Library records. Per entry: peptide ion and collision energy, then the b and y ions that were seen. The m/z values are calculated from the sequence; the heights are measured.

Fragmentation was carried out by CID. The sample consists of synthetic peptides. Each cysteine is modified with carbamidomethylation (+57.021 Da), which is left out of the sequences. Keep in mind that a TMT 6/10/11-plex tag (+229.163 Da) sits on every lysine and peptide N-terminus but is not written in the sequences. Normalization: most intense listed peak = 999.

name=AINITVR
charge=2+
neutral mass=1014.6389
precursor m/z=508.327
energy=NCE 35
175.119 | 519 y1
274.187 | 100 y2
301.207 | 330 b1
358.227 | 240 y6++
375.235 | 70 y3
414.291 | 260 b2
488.319 | 100 y4
528.334 | 759 b3
602.362 | 270 y5
641.418 | 719 b4
715.446 | 440 y6
742.466 | 999 b5
841.534 | 509 b6

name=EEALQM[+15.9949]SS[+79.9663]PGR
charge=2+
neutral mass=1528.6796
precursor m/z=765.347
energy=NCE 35
329.193 | 999 y3
359.213 | 120 b1
488.255 | 220 b2
496.192 | 50 y4
521.723 | 30 y9++
559.292 | 100 b3
583.224 | 50 y5
672.377 | 210 b4
730.259 | 90 y6
800.435 | 170 b5
947.471 | 200 b6
971.402 | 70 y8
1034.503 | 60 b7
1042.439 | 110 y9
1171.481 | 40 y10
1201.501 | 20 b8
1355.575 | 90 b10

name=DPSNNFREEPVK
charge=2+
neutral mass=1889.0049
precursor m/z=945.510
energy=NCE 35
345.197 | 30 b1
376.276 | 20 y1
572.397 | 50 y3
773.415 | 999 y11++
1189.580 | 10 b8
1318.623 | 30 b9
1545.822 | 50 y11

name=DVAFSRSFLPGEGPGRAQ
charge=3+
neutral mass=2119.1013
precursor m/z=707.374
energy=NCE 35
345.197 | 210 b1
374.215 | 20 y3
386.191 | 10 y8++
431.236 | 10 y4
434.717 | 80 y9++
444.266 | 80 b2
453.256 | 70 b6++
496.772 | 60 b7++
515.303 | 110 b3
528.289 | 70 y5
570.306 | 130 b8++
585.310 | 529 y6
608.309 | 20 y12++
626.848 | 300 b9++
662.371 | 150 b4
675.374 | 150 b10++
686.360 | 999 y13++
714.353 | 30 y7
729.876 | 30 y14++
749.403 | 60 b5
768.406 | 519 b12++
771.374 | 100 y8
796.917 | 160 b13++
803.410 | 90 y15++
838.929 | 180 y16++
845.444 | 60 b14++
868.427 | 569 y9
873.954 | 80 b15++
888.463 | 599 y17++
905.504 | 20 b6
952.005 | 20 b16++
981.511 | 370 y10
987.523 | 40 b17++
1128.580 | 40 y11
1139.605 | 30 b8
1215.612 | 80 y12
1252.689 | 70 b9

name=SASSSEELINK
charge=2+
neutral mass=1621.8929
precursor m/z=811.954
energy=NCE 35
317.202 | 190 b1
376.276 | 410 y1
388.239 | 220 b2
475.271 | 230 b3
490.319 | 999 y2
562.303 | 170 b4
603.403 | 579 y3
649.335 | 150 b5
716.487 | 669 y4
778.378 | 549 b6
845.529 | 509 y5
907.421 | 959 b7
974.572 | 230 y6
1020.505 | 929 b8
1061.604 | 320 y7
1133.589 | 809 b9
1148.636 | 330 y8
1235.668 | 350 y9
1247.632 | 310 b10
1306.705 | 300 y10

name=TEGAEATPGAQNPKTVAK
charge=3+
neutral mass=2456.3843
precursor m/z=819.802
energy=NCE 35
331.218 | 91 b1
376.276 | 208 y1
447.313 | 272 y2
460.260 | 272 b2
502.847 | 39 y5++
517.282 | 117 b3
546.381 | 156 y3
551.373 | 869 y6++
588.319 | 195 b4
608.395 | 467 y7++
647.429 | 298 y4
672.424 | 91 y8++
707.943 | 130 y9++
717.362 | 506 b5
736.453 | 39 y10++
784.980 | 999 y11++
788.399 | 506 b6
835.504 | 337 y12++
871.022 | 714 y13++
889.446 | 960 b7
905.989 | 324 b14++
935.544 | 246 y14++
956.512 | 208 b15++
971.062 | 52 y15++
986.499 | 26 b8
999.573 | 493 y16++
1004.687 | 78 y5
1006.047 | 285 b16++
1041.565 | 298 b17++
1043.521 | 78 b9
1064.094 | 195 y17++
1101.740 | 493 y6
1114.558 | 441 b10
1215.782 | 143 y7
1242.616 | 143 b11
1343.841 | 39 y8
1356.659 | 234 b12
1414.878 | 65 y9
1471.900 | 39 y10
1568.952 | 117 y11

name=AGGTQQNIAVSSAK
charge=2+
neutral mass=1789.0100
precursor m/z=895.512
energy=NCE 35
301.207 | 61 b1
358.229 | 53 b2
376.276 | 280 y1
415.250 | 61 b3
447.313 | 158 y2
516.298 | 105 b4
534.345 | 237 y3
621.377 | 876 y4
644.357 | 193 b5
716.901 | 9 y12++
720.445 | 412 y5
745.412 | 9 y13++
772.415 | 245 b6
791.482 | 841 y6
886.458 | 999 b7
904.567 | 158 y7
999.542 | 614 b8
1018.609 | 280 y8
1070.579 | 666 b9
1146.668 | 202 y9
1169.648 | 631 b10
1256.680 | 193 b11
1274.727 | 96 y10
1343.712 | 61 b12
1375.774 | 44 y11
1414.749 | 131 b13
1432.796 | 105 y12
1489.817 | 202 y13